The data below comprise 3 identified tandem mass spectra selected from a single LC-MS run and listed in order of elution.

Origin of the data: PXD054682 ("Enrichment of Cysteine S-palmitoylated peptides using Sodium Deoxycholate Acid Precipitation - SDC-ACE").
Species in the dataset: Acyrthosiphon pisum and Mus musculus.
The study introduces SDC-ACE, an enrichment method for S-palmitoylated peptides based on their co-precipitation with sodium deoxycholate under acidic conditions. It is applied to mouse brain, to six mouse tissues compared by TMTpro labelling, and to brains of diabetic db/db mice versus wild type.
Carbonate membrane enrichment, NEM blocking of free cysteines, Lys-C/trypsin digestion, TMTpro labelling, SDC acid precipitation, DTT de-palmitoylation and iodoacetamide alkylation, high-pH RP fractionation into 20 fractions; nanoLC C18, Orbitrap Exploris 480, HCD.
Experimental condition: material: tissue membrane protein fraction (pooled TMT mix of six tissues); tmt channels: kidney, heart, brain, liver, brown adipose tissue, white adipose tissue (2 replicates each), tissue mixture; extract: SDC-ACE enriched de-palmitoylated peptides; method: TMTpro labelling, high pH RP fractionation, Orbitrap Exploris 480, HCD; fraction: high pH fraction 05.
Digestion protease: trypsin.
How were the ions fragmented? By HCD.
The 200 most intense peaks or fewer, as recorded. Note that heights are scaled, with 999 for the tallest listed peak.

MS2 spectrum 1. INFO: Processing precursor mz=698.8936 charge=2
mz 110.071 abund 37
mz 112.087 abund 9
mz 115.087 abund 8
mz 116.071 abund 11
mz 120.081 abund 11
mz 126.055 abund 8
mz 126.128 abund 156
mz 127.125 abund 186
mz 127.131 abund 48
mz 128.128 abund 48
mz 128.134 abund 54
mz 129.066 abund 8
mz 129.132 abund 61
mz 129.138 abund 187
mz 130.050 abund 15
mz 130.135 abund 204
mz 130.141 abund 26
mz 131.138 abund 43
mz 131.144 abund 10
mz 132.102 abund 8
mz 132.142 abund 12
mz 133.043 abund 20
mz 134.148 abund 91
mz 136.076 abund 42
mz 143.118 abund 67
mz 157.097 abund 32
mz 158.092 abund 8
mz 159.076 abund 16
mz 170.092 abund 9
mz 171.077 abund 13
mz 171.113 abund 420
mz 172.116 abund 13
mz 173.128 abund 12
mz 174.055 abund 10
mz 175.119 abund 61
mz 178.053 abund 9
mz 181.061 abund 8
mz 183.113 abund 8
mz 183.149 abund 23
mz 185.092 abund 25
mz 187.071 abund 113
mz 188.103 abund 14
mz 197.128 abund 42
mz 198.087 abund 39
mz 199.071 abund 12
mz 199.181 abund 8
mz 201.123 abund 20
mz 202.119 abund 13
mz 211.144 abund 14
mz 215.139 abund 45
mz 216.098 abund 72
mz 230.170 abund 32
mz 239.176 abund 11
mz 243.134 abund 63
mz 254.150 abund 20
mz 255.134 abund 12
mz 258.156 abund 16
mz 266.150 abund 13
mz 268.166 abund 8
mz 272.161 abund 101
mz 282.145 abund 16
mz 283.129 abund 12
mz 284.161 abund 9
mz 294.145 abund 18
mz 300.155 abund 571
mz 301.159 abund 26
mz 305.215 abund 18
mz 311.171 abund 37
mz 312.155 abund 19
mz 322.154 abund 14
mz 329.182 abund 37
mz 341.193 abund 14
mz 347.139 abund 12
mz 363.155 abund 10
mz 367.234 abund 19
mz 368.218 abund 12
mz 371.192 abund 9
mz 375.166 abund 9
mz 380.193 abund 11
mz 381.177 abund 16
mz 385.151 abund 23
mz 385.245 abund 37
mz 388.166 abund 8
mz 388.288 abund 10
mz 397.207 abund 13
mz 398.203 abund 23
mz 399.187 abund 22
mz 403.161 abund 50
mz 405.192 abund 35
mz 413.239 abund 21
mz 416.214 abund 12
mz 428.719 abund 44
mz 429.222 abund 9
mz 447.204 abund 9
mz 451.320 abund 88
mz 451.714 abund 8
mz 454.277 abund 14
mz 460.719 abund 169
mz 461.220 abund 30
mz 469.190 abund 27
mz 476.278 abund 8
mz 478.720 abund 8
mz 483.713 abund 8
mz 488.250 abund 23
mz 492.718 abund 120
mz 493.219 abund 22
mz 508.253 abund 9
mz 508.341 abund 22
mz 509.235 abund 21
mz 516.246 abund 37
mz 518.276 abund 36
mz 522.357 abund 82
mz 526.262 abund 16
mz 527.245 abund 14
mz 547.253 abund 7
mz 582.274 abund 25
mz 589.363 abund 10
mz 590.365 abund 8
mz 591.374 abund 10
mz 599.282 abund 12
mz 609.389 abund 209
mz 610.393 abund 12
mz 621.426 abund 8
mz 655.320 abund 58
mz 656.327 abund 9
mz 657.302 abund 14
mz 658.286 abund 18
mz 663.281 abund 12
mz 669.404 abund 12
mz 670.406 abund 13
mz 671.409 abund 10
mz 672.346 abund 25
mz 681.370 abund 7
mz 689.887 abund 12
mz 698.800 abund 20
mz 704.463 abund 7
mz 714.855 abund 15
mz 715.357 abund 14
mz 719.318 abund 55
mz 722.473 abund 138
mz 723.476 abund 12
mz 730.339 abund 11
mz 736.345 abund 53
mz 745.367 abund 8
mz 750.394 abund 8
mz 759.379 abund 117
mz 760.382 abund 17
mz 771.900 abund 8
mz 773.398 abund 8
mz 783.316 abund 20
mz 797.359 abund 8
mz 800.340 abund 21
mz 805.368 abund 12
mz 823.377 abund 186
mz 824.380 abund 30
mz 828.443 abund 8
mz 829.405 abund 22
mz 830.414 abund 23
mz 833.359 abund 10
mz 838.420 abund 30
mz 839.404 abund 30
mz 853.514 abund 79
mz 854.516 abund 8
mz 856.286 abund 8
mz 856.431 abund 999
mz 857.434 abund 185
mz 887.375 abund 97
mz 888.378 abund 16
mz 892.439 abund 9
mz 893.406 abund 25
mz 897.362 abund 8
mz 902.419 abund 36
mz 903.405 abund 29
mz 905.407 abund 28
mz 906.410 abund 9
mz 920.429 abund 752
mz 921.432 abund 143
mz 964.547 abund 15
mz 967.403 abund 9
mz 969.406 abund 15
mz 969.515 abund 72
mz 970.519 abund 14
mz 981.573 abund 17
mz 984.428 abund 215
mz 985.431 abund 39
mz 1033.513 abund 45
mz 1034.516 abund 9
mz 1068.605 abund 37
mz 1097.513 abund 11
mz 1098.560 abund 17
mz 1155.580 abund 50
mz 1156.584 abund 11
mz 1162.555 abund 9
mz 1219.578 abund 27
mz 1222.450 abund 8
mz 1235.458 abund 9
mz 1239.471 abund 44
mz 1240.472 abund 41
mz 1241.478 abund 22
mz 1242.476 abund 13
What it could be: {"QSLSQMLSAK(+304.21)": 0.90}
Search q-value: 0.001
Annotated peaks:
609.389  y3
130.135  reporter
129.138  reporter
127.125  reporter
126.128  reporter
722.473  y4
134.148  reporter
451.320  y1
522.357  y2
853.514  y5
216.098  b2
129.132  reporter
128.134  reporter
128.128  reporter
127.131  reporter
131.138  reporter
198.087  b2-H2O
329.182  b3
311.171  b3-H2O
1068.605  y7
130.141  reporter
398.203  b4-H2O
399.187  b4-NH3
312.155  b3-NH3
305.215  intact tag
658.286  b6-NH3
981.573  y6
526.262  b5-H2O
964.547  y6-NH3
657.302  b6-H2O
527.245  b5-NH3
188.103  a2
416.214  b4
723.476  y4 M+1
610.393  y3 M+1
689.887  precursor-H2O++
132.142  reporter
199.071  b2-NH3
591.374  y3-H2O
131.144  reporter
854.516  y5 M+1
704.463  y4-H2O

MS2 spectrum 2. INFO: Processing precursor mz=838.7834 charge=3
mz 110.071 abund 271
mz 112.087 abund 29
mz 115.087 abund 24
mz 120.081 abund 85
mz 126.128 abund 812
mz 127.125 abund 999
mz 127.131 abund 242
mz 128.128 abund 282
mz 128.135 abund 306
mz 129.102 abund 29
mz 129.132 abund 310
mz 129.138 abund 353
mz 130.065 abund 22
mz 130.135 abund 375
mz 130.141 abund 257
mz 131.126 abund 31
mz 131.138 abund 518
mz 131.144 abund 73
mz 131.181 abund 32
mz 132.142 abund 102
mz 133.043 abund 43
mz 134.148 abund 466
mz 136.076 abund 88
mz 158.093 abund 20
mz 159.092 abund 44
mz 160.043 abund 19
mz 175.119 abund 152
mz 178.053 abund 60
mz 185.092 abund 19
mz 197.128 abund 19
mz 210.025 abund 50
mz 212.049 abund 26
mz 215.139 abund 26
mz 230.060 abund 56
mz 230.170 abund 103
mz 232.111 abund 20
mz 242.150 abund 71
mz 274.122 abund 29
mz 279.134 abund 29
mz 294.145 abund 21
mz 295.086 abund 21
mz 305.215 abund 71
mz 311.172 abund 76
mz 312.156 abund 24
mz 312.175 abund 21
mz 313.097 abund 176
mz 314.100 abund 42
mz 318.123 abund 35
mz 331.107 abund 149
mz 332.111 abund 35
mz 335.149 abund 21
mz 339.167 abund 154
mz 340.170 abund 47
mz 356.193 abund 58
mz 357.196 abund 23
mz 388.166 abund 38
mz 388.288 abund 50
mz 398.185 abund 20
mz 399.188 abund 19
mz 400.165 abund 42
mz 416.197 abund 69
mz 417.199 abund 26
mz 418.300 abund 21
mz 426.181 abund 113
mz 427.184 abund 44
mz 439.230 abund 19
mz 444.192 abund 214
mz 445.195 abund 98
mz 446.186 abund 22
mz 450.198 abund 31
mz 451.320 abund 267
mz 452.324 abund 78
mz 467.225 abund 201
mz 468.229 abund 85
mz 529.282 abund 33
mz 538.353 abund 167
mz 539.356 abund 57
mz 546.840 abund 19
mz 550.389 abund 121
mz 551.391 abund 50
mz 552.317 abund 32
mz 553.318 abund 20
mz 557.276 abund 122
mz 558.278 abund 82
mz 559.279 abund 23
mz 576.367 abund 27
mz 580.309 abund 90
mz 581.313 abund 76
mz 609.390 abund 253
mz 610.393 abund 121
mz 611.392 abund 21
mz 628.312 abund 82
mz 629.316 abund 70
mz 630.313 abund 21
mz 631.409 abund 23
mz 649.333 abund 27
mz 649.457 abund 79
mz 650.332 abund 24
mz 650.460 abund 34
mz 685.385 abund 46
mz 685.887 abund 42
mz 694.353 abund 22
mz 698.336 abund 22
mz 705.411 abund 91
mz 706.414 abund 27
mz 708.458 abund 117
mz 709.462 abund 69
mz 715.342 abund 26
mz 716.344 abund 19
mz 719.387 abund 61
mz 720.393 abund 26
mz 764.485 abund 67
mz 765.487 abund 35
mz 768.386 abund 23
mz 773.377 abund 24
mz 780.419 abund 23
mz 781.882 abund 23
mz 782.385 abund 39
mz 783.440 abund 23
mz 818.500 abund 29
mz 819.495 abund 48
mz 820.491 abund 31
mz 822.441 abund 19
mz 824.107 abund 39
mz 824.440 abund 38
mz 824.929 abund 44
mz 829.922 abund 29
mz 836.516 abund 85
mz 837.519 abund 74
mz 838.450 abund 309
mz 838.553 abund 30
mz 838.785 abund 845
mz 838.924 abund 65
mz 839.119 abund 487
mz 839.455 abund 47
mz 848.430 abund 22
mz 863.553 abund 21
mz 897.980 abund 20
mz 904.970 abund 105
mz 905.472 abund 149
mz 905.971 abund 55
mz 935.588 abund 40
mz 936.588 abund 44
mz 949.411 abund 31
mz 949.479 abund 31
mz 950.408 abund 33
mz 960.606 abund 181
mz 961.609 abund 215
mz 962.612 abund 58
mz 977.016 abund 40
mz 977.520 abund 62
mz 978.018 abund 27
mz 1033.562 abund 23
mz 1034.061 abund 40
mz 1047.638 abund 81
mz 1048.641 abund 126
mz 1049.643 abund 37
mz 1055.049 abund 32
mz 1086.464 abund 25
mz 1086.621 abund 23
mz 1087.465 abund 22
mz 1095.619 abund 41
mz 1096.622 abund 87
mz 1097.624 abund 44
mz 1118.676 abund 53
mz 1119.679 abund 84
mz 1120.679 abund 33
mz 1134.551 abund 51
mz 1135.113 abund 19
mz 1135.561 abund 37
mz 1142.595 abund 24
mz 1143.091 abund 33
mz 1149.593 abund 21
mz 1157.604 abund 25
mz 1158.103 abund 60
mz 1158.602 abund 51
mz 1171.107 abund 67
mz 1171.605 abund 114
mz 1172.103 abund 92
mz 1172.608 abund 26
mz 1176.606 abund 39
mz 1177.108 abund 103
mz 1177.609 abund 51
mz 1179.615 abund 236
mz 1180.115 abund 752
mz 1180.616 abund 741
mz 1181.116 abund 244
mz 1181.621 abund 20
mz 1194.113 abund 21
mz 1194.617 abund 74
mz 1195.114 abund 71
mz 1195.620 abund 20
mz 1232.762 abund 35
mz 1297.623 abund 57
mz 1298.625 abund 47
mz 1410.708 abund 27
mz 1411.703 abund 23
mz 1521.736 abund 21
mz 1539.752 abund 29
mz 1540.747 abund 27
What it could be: {"(+304.21)-TGLEIREIYGQTETGLIC(+57.02)R via the M+1 peak": 0.90}
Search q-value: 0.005
Annotated peaks:
127.125  reporter
838.785  precursor+++ M+1
126.128  reporter
131.138  reporter
839.119  precursor+++ M+2
134.148  reporter
130.135  reporter
129.138  reporter
129.132  reporter
838.450  precursor+++
128.135  reporter
128.128  reporter
130.141  reporter
127.131  reporter
175.119  y1
905.472  y15++ M+1
904.970  y15++
132.142  reporter
705.411  b4
136.076  imm Y
131.144  reporter
305.215  intact tag
977.520  b15++ M+1
719.387  y6
1297.623  y11
905.971  y15++ M+2
1134.551  y10
1298.625  y11 M+1
839.455  precursor+++ M+3
133.043  imm C(cam)
1034.061  b16++ M+1
977.016  b15++
1135.561  y10 M+1
318.123  y2-NH3
949.479  y8
112.087  imm R-NH3
818.500  b5
1539.752  y13
576.367  b3
978.018  b15++ M+2
1540.747  y13 M+1
1410.708  y12
706.414  b4 M+1
720.393  y6 M+1
1086.621  b7-NH3
1033.562  b16++
1411.703  y12 M+1
848.430  y7
335.149  y2
1521.736  y13-H2O
897.980  b13++
158.093  y1-NH3

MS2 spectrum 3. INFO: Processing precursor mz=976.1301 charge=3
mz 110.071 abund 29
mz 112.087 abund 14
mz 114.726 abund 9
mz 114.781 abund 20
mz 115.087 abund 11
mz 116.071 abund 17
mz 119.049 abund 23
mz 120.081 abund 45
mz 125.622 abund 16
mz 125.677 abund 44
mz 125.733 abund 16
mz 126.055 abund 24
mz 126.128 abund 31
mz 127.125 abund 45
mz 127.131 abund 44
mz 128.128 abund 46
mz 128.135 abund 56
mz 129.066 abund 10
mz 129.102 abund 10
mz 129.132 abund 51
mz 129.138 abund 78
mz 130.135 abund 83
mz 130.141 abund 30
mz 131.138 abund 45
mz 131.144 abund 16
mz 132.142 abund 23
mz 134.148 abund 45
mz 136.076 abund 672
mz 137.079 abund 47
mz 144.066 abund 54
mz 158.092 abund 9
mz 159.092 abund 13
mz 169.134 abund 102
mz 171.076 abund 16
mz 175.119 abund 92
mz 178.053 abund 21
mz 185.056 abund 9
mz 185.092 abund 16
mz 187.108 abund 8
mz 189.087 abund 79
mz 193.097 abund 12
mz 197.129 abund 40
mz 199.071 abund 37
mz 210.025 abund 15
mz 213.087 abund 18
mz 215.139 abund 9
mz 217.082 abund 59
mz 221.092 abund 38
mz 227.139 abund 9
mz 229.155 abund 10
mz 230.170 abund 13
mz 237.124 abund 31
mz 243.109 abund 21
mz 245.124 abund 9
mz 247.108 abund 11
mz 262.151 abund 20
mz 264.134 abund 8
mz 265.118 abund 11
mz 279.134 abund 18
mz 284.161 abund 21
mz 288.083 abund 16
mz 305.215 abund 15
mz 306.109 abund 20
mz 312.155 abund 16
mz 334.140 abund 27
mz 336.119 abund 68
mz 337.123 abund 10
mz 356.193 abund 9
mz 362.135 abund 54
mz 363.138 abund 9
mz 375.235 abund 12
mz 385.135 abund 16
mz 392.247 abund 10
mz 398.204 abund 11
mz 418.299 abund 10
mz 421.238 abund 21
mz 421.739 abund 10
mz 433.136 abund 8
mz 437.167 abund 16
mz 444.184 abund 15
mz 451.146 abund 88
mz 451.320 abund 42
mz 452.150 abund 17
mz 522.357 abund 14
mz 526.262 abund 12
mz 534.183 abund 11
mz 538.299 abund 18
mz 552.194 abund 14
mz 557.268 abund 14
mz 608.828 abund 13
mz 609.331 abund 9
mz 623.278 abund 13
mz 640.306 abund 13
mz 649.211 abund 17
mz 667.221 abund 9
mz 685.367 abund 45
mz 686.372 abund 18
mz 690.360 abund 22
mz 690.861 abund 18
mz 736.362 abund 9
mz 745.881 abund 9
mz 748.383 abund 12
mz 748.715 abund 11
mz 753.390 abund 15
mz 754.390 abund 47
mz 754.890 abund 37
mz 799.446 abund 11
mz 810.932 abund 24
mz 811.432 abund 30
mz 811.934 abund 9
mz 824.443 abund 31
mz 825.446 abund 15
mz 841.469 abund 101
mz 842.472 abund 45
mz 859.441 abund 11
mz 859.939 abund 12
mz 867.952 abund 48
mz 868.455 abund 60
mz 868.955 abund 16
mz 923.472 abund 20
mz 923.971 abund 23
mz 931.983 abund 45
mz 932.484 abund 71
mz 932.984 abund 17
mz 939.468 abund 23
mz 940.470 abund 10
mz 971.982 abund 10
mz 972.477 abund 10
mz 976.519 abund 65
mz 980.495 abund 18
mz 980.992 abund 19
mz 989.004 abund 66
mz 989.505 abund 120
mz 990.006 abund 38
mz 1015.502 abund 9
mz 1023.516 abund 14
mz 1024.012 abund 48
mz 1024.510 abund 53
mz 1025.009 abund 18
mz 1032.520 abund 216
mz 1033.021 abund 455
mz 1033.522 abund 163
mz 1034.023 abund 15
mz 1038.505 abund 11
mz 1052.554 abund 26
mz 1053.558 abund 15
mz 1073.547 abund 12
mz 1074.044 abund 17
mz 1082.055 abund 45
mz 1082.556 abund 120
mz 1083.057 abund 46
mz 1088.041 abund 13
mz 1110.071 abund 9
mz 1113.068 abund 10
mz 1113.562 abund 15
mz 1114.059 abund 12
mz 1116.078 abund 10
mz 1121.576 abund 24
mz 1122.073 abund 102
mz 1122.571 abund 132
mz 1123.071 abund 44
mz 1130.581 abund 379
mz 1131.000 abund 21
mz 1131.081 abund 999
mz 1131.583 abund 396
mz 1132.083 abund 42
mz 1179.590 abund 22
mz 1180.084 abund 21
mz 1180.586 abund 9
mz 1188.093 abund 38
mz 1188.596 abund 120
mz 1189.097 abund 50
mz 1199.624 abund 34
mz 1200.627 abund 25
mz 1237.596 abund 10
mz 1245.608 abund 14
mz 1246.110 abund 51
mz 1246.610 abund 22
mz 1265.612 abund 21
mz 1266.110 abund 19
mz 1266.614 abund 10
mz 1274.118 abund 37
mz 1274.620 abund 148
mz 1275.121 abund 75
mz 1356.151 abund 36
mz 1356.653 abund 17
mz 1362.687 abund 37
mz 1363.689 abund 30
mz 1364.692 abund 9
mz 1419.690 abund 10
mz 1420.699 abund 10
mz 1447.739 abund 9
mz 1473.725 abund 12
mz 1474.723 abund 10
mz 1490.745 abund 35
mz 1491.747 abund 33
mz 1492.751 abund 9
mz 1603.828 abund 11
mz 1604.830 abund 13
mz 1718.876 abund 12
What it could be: {"DTYGDDPVSNQNIQYFLDRFYLSR": 0.99}
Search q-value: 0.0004
Annotated peaks:
1131.081  y18++ M+1
136.076  imm Y
1033.021  y16++ M+1
1131.583  y18++ M+2
1130.581  y18++
1032.520  y16++
1033.522  y16++ M+2
1122.571  y18-NH3++ M+1
989.505  y15++ M+1
1122.073  y18-NH3++
169.134  internal PV-CO
841.469  y6
175.119  y1
451.146  internal YGDD
130.135  reporter
189.087  a2
129.138  reporter
932.484  y14++ M+1
336.119  internal YGD
989.004  y15++
868.455  y13++ M+1
217.082  b2
128.135  reporter
362.135  b3-H2O
1024.510  y16-NH3++ M+1
129.132  reporter
867.952  y13++
1024.012  y16-NH3++
137.079  imm Y M+1
754.390  y11++
128.128  reporter
131.138  reporter
931.983  y14++
842.472  y6 M+1
1082.055  y17++
134.148  reporter
685.367  y5
127.125  reporter
120.081  imm F
1123.071  y18-NH3++ M+2
127.131  reporter
1132.083  y18++ M+3
197.129  internal PV
990.006  y15++ M+2
1188.093  y19++
221.092  internal YG
1274.118  y21++
754.890  y11++ M+1
1362.687  y10-NH3
199.071  b2-H2O
1490.745  y11-NH3
1199.624  y9-NH3
1491.747  y11-NH3 M+1
237.124  internal TY-CO
824.443  y6-NH3
126.128  reporter
1363.689  y10-NH3 M+1
811.432  y12++ M+1
130.141  reporter
1052.554  y8-NH3
1200.627  y9-NH3 M+1
810.932  y12++
1121.576  y18-H2O++
132.142  reporter
939.468  y7-NH3
923.971  y14-NH3++ M+1
1179.590  y19-NH3++
690.360  y10++
1180.084  y19-NH3++ M+1
421.238  y6++
284.161  internal PVS
243.109  internal NQ
1265.612  y21-NH3++
923.472  y14-NH3++
262.151  y2
980.992  y15-NH3++ M+1
1266.110  y21-NH3++ M+1
690.861  y10++ M+1
1025.009  y16-NH3++ M+2
686.372  y5 M+1
980.495  y15-NH3++
538.299  y4
213.087  internal DP
932.984  y14++ M+2
1074.044  y17-NH3++ M+1
452.150  internal YGDD M+1
649.211  b6-H2O
131.144  reporter
312.155  internal DPV
437.167  b4
385.135  internal GDDP
185.092  internal DP-CO
288.083  internal GDD
868.955  y13++ M+2
1053.558  y8-NH3 M+1
1034.023  y16++ M+3
825.446  y6-NH3 M+1
444.184  internal SNQN
1245.608  y20++
552.194  b5
112.087  imm R-NH3
1023.516  y16-H2O++
1604.830  y12-NH3 M+1
608.828  y9++
640.306  internal PVSNQN
193.097  internal YG-CO
375.235  y3
526.262  internal PVSNQ
1073.547  y17-NH3++
859.939  y13-NH3++ M+1
247.108  internal TY-H2O
534.183  b5-H2O
1603.828  y12-NH3
859.441  y13-NH3++
398.204  internal PVSN
265.118  internal TY
337.123  internal YGD M+1
421.739  y6++ M+1
940.470  y7-NH3 M+1
1266.614  y21-NH3++ M+2
245.124  y2-NH3
158.092  y1-NH3
609.331  y9++ M+1
1492.751  y11-NH3 M+2
745.881  y11-NH3++
1180.586  y19-NH3++ M+2
667.221  b6
811.934  y12++ M+2
356.193  internal QNI
363.138  b3-H2O M+1
1364.692  y10-NH3 M+2
187.108  internal VS